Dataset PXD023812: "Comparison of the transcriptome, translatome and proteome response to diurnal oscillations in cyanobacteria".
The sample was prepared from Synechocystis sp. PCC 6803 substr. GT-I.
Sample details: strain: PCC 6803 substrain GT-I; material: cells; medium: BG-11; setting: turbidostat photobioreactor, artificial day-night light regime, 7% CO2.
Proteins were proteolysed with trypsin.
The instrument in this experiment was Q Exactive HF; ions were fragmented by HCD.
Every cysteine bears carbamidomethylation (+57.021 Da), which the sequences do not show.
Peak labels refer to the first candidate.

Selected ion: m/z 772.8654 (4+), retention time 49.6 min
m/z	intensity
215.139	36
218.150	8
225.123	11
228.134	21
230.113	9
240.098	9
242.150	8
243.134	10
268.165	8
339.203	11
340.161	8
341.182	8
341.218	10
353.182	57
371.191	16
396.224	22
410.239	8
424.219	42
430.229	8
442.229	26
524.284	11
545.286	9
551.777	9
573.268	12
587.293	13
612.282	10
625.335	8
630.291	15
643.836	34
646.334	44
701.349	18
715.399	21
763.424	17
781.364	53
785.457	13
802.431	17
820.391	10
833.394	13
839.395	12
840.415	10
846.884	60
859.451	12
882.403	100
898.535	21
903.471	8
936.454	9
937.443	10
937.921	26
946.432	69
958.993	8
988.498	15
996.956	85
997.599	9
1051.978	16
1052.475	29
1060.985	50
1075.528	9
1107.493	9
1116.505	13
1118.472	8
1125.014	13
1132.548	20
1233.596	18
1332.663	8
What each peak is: 215.14 [a2], 225.12 [b2-H2O], 230.11 [internal-QT], 242.15 [internal-IQ], 243.13 [b2], 268.17 [internal-GPL], 339.20 [internal-PLQ], 353.18 [b3-H2O], 371.19 [b3], 396.22 [internal-GPLQ], 424.22 [b4-H2O], 442.23 [b4], 545.29 [y4], 551.78 [y9^2], 573.27 [b5], 587.29 [y10^2], 612.28 [b6-H2O], 630.29 [b6], 643.84 [y11^2], 646.33 [y5], 701.35 [y12^2], 781.36 [y13^2], 820.39 [y21^3], 839.40 [y22^3], 846.88 [y14^2], 882.40 [y15^2], 937.92 [y16-NH3^2], 946.43 [y16^2], 988.50 [y8], 996.96 [y17^2], 1051.98 [y18-H2O^2], 1052.48 [y18-NH3^2], 1060.99 [y18^2], 1116.51 [y19-NH3^2], 1125.01 [y19^2]
Best match: EIQAMGPLQQTQAMCDLANRADTPLCR
Assignment confidence: secure
Modifications: only the fixed ones | Elemental formula: C125H210N40O43S4 | Matched intensity: 74% | Precursor neutral mass: 3087.432 Da
Likely co-fragmented peptide: NILSLSQGGIVTGSGESPSAELAK (3+, m/z 772.41): 218.15 [y2], 228.13 [b2], 341.22 [b3], 715.40 [y7], 802.43 [y8], 1075.53 [y11], 1132.55 [y12], 1233.60 [y13], 1332.66 [y14]